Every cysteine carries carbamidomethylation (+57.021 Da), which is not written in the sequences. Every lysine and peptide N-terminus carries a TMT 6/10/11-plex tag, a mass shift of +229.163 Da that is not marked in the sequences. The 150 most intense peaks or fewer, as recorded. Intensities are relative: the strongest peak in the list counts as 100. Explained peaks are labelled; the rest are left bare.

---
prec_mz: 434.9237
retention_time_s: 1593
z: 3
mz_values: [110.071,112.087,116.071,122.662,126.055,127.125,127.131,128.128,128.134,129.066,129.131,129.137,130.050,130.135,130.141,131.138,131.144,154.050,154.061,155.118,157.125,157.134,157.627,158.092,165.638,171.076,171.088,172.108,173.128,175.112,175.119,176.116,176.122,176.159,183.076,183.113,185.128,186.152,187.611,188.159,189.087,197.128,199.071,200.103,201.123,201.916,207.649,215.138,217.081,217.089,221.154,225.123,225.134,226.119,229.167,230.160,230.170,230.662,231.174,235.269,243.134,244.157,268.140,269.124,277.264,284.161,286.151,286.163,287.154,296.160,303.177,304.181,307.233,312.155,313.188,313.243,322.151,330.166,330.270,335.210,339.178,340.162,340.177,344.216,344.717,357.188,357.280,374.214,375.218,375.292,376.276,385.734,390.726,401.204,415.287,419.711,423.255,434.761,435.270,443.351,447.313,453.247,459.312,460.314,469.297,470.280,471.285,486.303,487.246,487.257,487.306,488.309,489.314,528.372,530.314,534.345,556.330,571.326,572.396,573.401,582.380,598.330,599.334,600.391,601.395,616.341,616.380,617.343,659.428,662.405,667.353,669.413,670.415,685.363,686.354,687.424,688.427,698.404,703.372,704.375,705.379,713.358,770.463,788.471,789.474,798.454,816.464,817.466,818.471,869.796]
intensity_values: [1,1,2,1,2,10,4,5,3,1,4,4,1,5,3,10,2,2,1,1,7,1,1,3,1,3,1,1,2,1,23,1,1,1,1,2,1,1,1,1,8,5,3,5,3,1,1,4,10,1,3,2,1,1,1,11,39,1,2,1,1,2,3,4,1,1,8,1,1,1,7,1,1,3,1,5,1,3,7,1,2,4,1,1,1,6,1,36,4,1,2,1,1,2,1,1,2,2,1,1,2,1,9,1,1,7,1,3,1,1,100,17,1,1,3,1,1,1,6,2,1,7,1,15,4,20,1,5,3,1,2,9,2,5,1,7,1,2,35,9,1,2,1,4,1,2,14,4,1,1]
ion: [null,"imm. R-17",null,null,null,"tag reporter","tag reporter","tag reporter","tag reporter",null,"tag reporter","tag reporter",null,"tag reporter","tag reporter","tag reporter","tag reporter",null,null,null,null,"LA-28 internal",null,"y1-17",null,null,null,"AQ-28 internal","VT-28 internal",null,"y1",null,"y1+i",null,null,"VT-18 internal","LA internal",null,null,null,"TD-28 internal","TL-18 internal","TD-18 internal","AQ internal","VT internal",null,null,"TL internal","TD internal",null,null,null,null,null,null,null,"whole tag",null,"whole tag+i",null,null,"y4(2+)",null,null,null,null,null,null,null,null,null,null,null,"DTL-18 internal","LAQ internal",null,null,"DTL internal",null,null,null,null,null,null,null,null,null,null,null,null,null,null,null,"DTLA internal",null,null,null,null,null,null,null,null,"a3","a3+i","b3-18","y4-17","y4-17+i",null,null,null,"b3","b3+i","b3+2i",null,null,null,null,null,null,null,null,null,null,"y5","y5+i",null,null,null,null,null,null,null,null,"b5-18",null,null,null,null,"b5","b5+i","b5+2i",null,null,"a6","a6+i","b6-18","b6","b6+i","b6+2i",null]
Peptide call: GVTDTLAQIR
P(correct): 60%
Other contenders: GVTDTLAIQR [5%]; something unlisted [35%]
Measured neutral mass: 1301.749 Da

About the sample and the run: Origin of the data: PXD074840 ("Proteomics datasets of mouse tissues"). Sample source (organism): Mus musculus. Experimental condition: strain: C57BL/6N; sex: male and female mixed in TMT set. The protease here was trypsin. How were the spectra acquired? On Orbitrap Exploris 240, using HCD.